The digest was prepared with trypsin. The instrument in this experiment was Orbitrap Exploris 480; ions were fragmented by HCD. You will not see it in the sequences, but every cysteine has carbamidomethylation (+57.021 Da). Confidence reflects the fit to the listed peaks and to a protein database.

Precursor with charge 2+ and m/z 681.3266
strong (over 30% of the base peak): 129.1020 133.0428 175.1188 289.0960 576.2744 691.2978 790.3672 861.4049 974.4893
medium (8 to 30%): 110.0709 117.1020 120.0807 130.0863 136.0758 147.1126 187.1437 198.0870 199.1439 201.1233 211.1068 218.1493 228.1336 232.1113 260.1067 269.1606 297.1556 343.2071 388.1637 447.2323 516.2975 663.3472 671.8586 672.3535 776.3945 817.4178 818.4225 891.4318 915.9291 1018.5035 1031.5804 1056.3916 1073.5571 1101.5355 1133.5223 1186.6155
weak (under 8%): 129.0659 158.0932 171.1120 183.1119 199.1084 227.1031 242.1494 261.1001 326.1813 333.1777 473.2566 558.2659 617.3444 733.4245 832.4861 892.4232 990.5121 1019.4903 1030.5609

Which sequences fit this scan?
  GACVLAVDENASR	0.99

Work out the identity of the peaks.
175.1188	y1
447.2323	y4
576.2744	y5
691.2978	y6
790.3672	y7
861.4049	y8
974.4893	y9
1073.5571	y10
129.0659	b2
289.0960	b3
388.1637	b4
158.0932	y1-NH3
558.2659	y5-H2O
261.1001	a3
171.1120	internal-AV
232.1113	internal-CV-CO
260.1067	internal-CV
133.0428	imm(C(cam))

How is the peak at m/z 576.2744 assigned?
Peak at m/z 576.2744, assigned y5: the last 5 residues (ENASR), charge 1+.

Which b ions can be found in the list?
b2, b3 and b4.

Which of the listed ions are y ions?
y1, y4, y5, y6, y7, y8, y9 and y10.

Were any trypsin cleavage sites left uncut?
Count: 0.